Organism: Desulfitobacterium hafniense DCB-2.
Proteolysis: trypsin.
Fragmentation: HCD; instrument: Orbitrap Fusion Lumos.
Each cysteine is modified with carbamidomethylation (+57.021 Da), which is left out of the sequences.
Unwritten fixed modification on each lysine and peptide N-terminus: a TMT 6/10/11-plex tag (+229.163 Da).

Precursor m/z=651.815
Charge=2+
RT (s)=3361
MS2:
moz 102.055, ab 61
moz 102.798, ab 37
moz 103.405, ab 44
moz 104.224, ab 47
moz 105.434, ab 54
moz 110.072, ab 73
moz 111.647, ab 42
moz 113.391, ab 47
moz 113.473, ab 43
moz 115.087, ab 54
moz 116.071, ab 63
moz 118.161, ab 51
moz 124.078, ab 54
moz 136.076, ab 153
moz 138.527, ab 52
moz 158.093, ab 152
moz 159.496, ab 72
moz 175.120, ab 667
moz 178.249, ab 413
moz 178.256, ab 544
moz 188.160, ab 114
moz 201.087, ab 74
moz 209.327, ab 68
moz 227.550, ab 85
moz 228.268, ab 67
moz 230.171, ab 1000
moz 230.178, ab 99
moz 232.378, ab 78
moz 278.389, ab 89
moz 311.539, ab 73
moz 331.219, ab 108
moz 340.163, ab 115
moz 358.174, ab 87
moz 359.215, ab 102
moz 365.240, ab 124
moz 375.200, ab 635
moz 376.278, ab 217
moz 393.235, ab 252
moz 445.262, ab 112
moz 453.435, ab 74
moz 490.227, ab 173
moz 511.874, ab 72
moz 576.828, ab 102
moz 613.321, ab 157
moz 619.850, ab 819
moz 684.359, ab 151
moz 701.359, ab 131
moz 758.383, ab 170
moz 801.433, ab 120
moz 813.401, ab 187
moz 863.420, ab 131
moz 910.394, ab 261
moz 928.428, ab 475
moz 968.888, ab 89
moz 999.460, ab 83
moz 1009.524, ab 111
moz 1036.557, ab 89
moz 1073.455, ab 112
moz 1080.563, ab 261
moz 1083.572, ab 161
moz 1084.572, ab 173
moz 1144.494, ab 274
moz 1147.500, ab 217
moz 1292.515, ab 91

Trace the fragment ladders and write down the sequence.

A precursor at m/z 651.815 with charge 2+ means a neutral mass of 1301.615 Da.

Reading the y ions from the C-terminus, with water plus a proton (19.018) as the start:
y1 175.120: +156.102 = R
y3 375.200: +200.080 = maybe A + E; order not shown
y4 490.227: +115.027 = D
y(n) 910.394: +420.167 = residues left unassigned
Delta (MH+ - last y): 392.23 = Y with the terminal +229.16

In the b series, reading runs from the N-terminus and begins at a proton (1.007):
b1 393.235: +392.228 = Y with the terminal +229.16
b3 613.321: +220.086 = maybe G + Y; order not shown
b4 684.359: +71.038 = A
b5 813.401: +129.042 = E
b6 928.428: +115.027 = D
b7 999.460: +71.032 = A
From the end of the b ladder to the whole peptide (MH+, less water): 285.15 = maybe E + R, or V + W; order not shown

Between the cleavages of b 999.460 and y 175.120, by the precursor mass: 129.05 = E

Combined: Y<220.086>AEDAER. These steps give only the mass of each gap.

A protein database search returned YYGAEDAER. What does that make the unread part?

The gap of 220.086 is YG, calculated 220.085.
The whole peptide comes to 1301.609 Da, against 1301.615 measured.

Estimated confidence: 99%
Matched peaks: 102.055 imm E | 136.076 imm Y | 158.093 y1-17 | 175.120 y1 | 230.171 cleaved tag | 358.174 y3-17 | 365.240 a1 | 375.200 y3 | 393.235 b1 | 490.227 y4 | 613.321 b3 | 684.359 b4 | 813.401 b5 | 910.394 y8 | 928.428 b6 | 999.460 b7